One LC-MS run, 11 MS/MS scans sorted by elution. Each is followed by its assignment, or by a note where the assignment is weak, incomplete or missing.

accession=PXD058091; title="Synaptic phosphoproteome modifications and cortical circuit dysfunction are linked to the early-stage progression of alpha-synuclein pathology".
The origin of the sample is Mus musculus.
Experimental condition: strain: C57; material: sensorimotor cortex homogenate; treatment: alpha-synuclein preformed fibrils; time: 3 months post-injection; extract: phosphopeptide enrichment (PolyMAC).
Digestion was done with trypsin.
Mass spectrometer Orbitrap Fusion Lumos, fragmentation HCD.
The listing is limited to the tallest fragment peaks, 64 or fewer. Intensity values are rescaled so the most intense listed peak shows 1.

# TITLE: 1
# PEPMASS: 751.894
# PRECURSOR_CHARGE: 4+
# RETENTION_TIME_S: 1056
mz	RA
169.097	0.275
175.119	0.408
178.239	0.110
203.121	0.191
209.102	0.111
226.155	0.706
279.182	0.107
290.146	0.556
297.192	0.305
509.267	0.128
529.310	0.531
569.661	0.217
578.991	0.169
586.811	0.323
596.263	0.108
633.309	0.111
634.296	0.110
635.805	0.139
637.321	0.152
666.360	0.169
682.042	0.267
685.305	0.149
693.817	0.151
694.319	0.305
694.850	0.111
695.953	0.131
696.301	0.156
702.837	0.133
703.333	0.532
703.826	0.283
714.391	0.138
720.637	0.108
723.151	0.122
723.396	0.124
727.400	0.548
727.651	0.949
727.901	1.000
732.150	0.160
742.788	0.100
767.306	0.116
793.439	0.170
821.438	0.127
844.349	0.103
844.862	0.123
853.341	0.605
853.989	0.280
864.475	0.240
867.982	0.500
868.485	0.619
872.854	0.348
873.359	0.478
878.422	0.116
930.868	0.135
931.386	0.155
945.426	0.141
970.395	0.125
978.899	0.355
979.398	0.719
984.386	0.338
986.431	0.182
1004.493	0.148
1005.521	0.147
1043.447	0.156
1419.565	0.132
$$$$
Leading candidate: RGHSAQIAKPIRPGQHPAAS(+79.97)PTHPGTVR
Posterior probability: 90%
Formula: C126H207N46O38P
Calculated monoisotopic mass: 3003.5417 Da
Bond coverage: 8 of 27
Taxon: Mus musculus
Observed mass: 3003.547 Da
Ions assigned:
- 175.119: y(1)+
- 297.192: AKP internal
- 509.267: b(5)+
- 529.310: y(5)+
- 578.991: b(16)+++
- 586.811: y(12)-H3PO4++
- 635.805: y(12)++
- 637.321: b(6)+
- 666.360: y(6)+
- 727.400: prec-H3PO4++++
- 727.651: prec-H3PO4++++ M+1
- 727.901: prec-H3PO4++++ M+2
- 793.439: a(8)+
- 821.438: b(8)+
- 864.475: y(8)+
- 867.982: b(16)++
- 868.485: b(16)++ M+1

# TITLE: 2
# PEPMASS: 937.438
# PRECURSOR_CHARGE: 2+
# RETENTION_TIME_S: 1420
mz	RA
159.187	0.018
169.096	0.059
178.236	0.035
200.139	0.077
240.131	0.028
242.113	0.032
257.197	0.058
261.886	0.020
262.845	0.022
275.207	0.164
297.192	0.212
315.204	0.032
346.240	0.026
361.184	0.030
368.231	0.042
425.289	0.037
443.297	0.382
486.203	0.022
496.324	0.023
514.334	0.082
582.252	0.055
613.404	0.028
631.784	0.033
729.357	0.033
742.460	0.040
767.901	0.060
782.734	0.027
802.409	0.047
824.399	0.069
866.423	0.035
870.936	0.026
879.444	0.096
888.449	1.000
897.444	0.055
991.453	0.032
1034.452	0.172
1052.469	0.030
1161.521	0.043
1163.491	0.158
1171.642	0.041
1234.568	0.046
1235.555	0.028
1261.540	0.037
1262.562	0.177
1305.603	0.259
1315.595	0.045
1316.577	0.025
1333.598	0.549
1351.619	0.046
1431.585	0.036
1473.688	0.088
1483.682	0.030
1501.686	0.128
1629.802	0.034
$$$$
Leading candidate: TAS(+79.97)FSESRADEVAPAKK
Posterior probability: 90%
Lower-ranked matches: T(+79.97)ASFSESRADEVAPAKK 5%
Same sequence; the site is what is uncertain.
Formula: C76H125N22O31P
Calculated monoisotopic mass: 1872.8619 Da
Bond coverage: 6 of 16
Taxon: Mus musculus
Observed mass: 1872.861 Da
Ions assigned under the best match:
- 169.096: AP internal
- 200.139: AK internal
- 242.113: b(3)-H3PO4+
- 257.197: y(2)-H2O+
- 275.207: y(2)+
- 297.192: PAK internal
- 368.231: APAK internal
- 425.289: y(4)-H2O+
- 443.297: y(4)+
- 514.334: y(5)+
- 582.252: b(11)-H3PO4++
- 613.404: y(6)+
- 631.784: b(12)-H3PO4++
- 767.901: y(14)++
- 802.409: y(15)-H3PO4++
- 888.449: prec-H3PO4++
- 1034.452: b(10)-H3PO4+
- 1163.491: b(11)-H3PO4+
- 1171.642: y(11)+
- 1262.562: b(12)-H3PO4+
- 1333.598: b(13)-H3PO4+
- 1431.585: b(13)+
- 1501.686: b(15)-H3PO4+

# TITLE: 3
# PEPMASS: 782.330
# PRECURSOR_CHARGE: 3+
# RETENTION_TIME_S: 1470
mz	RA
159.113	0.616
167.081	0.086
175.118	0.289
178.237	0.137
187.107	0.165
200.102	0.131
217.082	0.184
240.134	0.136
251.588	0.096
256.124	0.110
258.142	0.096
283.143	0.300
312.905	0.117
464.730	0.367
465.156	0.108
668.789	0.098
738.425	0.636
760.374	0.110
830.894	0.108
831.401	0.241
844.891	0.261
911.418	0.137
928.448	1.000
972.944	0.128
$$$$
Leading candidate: SVSESS(+79.97)PGDS(+79.97)PVKPPEGSSGAAR
Posterior probability: 35%
Lower-ranked matches: SVS(+79.97)ESSPGDS(+79.97)PVKPPEGSSGAAR 15%; SVSES(+79.97)SPGDS(+79.97)PVKPPEGSSGAAR 10%
Same sequence; the site is what is uncertain.
Observed mass: 2343.968 Da
Ions assigned under the best match:
- 159.113: a(2)+
- 175.118: y(1)+
- 187.107: b(2)+
- 200.102: GAA internal
- 217.082: SE internal
- 464.730: y(10)++
- 831.401: y(9)+
- 844.891: y(17)++
- 911.418: y(10)-NH3+
- 928.448: y(10)+

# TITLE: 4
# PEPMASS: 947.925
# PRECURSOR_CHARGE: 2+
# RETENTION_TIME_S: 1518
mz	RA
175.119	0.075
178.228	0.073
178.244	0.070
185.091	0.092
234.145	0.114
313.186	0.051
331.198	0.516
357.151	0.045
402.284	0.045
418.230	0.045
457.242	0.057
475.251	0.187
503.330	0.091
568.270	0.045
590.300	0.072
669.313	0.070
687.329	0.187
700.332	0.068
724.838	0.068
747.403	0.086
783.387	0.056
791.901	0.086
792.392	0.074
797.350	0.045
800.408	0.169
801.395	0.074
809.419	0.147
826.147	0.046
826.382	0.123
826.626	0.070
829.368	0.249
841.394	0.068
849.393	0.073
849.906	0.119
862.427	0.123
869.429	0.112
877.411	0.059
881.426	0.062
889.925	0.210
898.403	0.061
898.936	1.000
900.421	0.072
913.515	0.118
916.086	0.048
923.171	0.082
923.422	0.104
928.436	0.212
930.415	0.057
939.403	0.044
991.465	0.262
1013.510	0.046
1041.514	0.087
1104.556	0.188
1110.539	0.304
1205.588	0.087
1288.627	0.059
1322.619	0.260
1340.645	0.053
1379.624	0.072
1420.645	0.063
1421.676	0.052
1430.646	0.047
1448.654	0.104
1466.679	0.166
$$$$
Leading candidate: SPERTEEVLS(+79.97)PDGSPSK
Posterior probability: 99%
Formula: C75H124N21O34P
Calculated monoisotopic mass: 1893.8357 Da
Bond coverage: 10 of 16
Taxon: Mus musculus
Observed mass: 1893.835 Da
Ions assigned:
- 185.091: b(2)+
- 234.145: y(2)+
- 313.186: y(3)-H2O+
- 331.198: y(3)+
- 418.230: y(4)+
- 457.242: y(5)-H2O+
- 475.251: y(5)+
- 669.313: y(7)-H2O+
- 687.329: y(7)+
- 700.332: b(6)+
- 829.368: b(7)+
- 869.429: y(9)-H3PO4+
- 898.936: prec-H3PO4++
- 928.436: b(8)+
- 939.403: prec-NH3++
- 1041.514: b(9)+
- 1110.539: b(10)-H3PO4+
- 1322.619: b(12)-H3PO4+
- 1466.679: b(14)-H3PO4+

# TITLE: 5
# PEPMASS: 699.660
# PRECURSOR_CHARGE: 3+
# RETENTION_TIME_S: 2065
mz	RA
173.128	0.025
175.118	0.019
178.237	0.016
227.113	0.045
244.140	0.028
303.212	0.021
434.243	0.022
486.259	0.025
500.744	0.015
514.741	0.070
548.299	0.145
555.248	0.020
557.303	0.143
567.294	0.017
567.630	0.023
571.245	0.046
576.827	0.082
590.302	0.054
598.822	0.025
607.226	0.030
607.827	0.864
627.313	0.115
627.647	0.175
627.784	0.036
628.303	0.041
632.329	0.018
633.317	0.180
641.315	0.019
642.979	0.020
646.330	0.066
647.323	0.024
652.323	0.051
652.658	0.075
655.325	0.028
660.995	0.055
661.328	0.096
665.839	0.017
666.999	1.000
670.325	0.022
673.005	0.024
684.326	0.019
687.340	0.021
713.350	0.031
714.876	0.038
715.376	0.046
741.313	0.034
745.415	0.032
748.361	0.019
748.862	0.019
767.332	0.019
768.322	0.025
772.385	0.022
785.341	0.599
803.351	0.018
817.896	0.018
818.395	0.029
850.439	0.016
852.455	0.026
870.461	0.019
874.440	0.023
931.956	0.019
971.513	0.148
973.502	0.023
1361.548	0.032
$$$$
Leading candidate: T(+79.97)ESRDVDSRPEIQRLDT
Posterior probability: 60%
Lower-ranked matches: TES(+79.97)RDVDSRPEIQRLDT 40%
Same sequence; the site is what is uncertain.
Taxon: Mus musculus
Observed mass: 2095.958 Da
Ions assigned under the best match:
- 244.140: SR internal
- 486.259: y(8)++
- 514.741: b(9)-H3PO4++
- 567.294: y(14)+++
- 567.630: y(14)+++ M+1
- 571.245: b(5)-H3PO4+
- 598.822: y(10)-H2O++
- 607.827: y(10)++
- 627.784: b(11)-H3PO4++
- 632.329: y(5)+
- 666.999: prec-H3PO4+++
- 670.325: b(6)-H3PO4+
- 684.326: b(12)-H3PO4++
- 714.876: y(12)++
- 715.376: y(12)++ M+1
- 745.415: y(6)+
- 748.361: b(13)-H3PO4++
- 748.862: b(13)-H3PO4++ M+1
- 772.385: y(13)++
- 785.341: b(7)-H3PO4+
- 850.439: y(14)++
- 971.513: y(8)+

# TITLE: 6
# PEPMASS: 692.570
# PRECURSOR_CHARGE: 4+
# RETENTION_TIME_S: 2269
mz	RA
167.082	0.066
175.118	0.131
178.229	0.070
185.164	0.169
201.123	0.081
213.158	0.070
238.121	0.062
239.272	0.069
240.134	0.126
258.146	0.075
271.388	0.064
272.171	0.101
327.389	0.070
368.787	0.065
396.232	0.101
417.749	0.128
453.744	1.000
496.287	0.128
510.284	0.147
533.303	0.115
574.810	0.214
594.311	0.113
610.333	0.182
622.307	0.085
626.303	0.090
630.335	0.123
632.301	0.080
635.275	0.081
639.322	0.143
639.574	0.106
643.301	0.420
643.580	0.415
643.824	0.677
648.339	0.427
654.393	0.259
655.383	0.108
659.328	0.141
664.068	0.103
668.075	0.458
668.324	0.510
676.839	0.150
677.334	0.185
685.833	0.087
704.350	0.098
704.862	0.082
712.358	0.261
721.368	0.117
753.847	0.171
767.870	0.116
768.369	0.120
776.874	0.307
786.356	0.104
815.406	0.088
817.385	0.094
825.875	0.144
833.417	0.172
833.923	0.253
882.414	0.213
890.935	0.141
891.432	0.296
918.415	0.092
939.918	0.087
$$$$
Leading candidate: RPVVTTHDLEAPS(+79.97)RANS(+79.97)QDSLASR
Posterior probability: 85%
Formula: C107H181N37O45P2
Calculated monoisotopic mass: 2766.2488 Da
Bond coverage: 9 of 23
Taxon: Mus musculus
Observed mass: 2766.251 Da
Ions assigned:
- 175.118: y(1)+
- 258.146: y(5)-H2O++
- 396.232: b(7)++
- 453.744: b(8)++
- 510.284: b(9)++
- 533.303: y(5)+
- 574.810: b(10)++
- 610.333: b(11)++
- 648.339: y(6)+
- 654.393: b(6)+
- 668.075: prec-H3PO4++++
- 668.324: prec-H3PO4++++ M+1
- 825.875: y(15)-H3PO4++
- 882.414: y(16)-H3PO4++
- 939.918: y(17)-H3PO4++

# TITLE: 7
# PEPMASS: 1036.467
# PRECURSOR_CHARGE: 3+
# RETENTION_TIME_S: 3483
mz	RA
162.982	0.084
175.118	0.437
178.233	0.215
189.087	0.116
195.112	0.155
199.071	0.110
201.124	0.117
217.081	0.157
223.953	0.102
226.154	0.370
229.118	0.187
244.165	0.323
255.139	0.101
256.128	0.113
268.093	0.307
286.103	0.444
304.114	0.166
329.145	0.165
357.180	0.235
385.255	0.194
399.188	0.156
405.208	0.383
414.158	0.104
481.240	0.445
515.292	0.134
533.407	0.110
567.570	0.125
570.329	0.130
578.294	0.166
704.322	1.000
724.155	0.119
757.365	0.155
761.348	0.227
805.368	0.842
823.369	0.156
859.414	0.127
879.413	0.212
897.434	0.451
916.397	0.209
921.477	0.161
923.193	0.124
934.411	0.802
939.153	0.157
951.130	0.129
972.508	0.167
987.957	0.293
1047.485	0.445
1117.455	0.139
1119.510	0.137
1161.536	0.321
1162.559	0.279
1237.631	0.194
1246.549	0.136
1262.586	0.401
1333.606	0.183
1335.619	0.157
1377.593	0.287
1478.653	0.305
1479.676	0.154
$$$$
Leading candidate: DTSLPKGDT(+79.97)PPPETITDTNLETPSDTER
Posterior probability: 80%
Observed mass: 3106.379 Da
Ions assigned:
- 175.118: y(1)+
- 189.087: a(2)+
- 195.112: PP internal
- 199.071: b(2)-H2O+
- 201.124: SL internal
- 217.081: b(2)+
- 226.154: PK internal
- 286.103: b(3)-H2O+
- 304.114: b(3)+
- 399.188: b(4)-H2O+
- 405.208: y(3)+
- 704.322: y(6)+
- 805.368: y(7)+
- 897.434: b(9)-H3PO4+
- 916.397: y(8)-H2O+
- 934.411: y(8)+
- 1047.485: y(9)+
- 1161.536: y(10)+
- 1262.586: y(11)+
- 1478.653: y(13)+

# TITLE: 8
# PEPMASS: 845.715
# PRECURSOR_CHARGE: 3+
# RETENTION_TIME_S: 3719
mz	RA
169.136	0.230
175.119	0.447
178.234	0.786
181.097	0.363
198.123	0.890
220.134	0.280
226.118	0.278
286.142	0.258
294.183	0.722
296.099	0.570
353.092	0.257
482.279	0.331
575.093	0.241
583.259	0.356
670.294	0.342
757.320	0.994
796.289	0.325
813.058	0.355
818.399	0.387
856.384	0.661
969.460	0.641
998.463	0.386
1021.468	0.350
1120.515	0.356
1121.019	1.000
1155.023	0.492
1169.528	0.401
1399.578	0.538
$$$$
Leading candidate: KS(+79.97)PSEARQDVDLC(+57.02)LVSSC(+57.02)EFK
Posterior probability: 85%
Formula: C102H168N29O40PS2
Calculated monoisotopic mass: 2534.1182 Da
Bond coverage: 7 of 20
Taxon: Mus musculus
Observed mass: 2534.123 Da
Ions assigned:
- 198.123: b(2)-H3PO4+
- 294.183: y(2)+
- 296.099: b(2)+
- 583.259: y(4)+
- 670.294: y(5)+
- 757.320: y(6)+
- 813.058: prec-H3PO4+++
- 856.384: y(7)+
- 969.460: y(8)+
- 1120.515: y(19)++
- 1155.023: y(20)-H3PO4++

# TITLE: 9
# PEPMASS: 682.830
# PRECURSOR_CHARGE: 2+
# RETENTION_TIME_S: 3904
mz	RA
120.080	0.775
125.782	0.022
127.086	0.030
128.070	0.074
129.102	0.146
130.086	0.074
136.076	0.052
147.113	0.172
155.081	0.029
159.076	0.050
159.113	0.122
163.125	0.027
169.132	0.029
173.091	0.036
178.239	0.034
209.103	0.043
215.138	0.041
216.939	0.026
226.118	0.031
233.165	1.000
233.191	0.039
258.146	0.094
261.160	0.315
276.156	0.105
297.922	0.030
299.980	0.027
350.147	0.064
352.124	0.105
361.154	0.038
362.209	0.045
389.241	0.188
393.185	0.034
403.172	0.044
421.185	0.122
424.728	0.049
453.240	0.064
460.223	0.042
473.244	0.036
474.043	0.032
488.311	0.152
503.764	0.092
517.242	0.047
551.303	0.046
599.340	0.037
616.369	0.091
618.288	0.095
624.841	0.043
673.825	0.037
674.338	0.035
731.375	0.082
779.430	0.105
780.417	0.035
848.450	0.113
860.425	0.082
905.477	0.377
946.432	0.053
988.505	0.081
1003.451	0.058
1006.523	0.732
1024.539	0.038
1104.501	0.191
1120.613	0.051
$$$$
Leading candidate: FLTGS(+79.97)YQVLEK
Posterior probability: 99%
Formula: C60H94N13O21P
Calculated monoisotopic mass: 1363.6425 Da
Bond coverage: 9 of 10
Taxon: Mus musculus
Observed mass: 1363.645 Da
Ions assigned:
- 120.080: F immonium
- 129.102: y(1)-H2O+
- 130.086: y(1)-NH3+
- 136.076: Y immonium
- 147.113: y(1)+
- 159.076: TG internal
- 215.138: LT internal
- 233.165: a(2)+
- 258.146: y(2)-H2O+
- 261.160: b(2)+
- 276.156: y(2)+
- 362.209: b(3)+
- 389.241: y(3)+
- 424.728: y(7)-H3PO4++
- 453.240: y(8)-H3PO4++
- 488.311: y(4)+
- 503.764: y(9)-H3PO4++
- 599.340: y(5)-NH3+
- 616.369: y(5)+
- 673.825: prec-H2O++
- 779.430: y(6)+
- 848.450: y(7)-H3PO4+
- 905.477: y(8)-H3PO4+
- 946.432: y(7)+
- 1003.451: y(8)+
- 1006.523: y(9)-H3PO4+
- 1104.501: y(9)+

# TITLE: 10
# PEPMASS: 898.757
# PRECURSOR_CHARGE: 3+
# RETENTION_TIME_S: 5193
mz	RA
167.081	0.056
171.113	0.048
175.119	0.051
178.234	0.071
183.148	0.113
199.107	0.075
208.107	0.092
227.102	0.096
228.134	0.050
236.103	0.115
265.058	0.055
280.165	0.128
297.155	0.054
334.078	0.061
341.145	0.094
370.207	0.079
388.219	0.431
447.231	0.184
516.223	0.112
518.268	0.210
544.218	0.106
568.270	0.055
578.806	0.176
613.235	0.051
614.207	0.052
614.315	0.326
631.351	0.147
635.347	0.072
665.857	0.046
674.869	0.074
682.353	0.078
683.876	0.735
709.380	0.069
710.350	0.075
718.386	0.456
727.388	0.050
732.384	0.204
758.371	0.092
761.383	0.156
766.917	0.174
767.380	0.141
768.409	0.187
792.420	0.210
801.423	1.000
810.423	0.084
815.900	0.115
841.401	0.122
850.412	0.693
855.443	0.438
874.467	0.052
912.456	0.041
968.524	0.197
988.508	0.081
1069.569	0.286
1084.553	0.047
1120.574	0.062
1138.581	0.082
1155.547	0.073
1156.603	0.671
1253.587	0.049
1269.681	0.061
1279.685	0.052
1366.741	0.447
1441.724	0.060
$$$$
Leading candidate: AVGSMPTAGSAGS(+79.97)VPENLNLFPEPGSK
Posterior probability: 25%
Lower-ranked matches: AVGS(+79.97)MPTAGSAGSVPENLNLFPEPGSK 25%; AVGSMPT(+79.97)AGSAGSVPENLNLFPEPGSK 20%; AVGSMPTAGS(+79.97)AGSVPENLNLFPEPGSK 15%
Same sequence; the site is what is uncertain.
Taxon: Mus musculus
Observed mass: 2693.249 Da
Ions assigned under the best match:
- 171.113: b(2)+
- 228.134: b(3)+
- 297.155: b(4)-H2O+
- 370.207: y(4)-H2O+
- 388.219: y(4)+
- 614.315: y(6)+
- 761.383: y(7)+
- 874.467: y(8)+
- 988.508: y(9)+
- 1155.547: b(14)-H3PO4+
- 1441.724: y(13)+

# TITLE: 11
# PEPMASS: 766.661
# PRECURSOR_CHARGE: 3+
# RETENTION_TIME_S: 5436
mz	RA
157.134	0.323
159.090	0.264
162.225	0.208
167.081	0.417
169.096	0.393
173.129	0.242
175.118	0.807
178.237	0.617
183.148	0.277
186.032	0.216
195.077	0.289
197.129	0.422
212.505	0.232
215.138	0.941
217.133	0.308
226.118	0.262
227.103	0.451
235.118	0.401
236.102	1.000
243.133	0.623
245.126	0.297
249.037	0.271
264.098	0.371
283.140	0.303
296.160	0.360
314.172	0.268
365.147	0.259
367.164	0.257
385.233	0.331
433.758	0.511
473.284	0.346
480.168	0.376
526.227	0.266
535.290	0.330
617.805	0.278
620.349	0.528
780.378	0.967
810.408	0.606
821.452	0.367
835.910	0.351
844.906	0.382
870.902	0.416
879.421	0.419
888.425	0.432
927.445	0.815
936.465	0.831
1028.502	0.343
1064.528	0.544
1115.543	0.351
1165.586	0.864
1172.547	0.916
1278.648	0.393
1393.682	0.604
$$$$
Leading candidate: SSS(+79.97)PNNTNPFGSTFC(+57.02)FGLQR
Posterior probability: 45%
Lower-ranked matches: S(+79.97)SSPNNTNPFGSTFC(+57.02)FGLQR 15%; SS(+79.97)SPNNTNPFGSTFC(+57.02)FGLQR 15%; SSSPNNT(+79.97)NPFGSTFC(+57.02)FGLQR 15%
Same sequence; the site is what is uncertain.
Taxon: Mus musculus
Observed mass: 2296.961 Da
Ions assigned under the best match:
- 175.118: y(1)+
- 473.284: y(4)+
- 620.349: y(5)+
- 780.378: y(6)+
- 927.445: y(7)+
- 1028.502: y(8)+
- 1172.547: y(10)+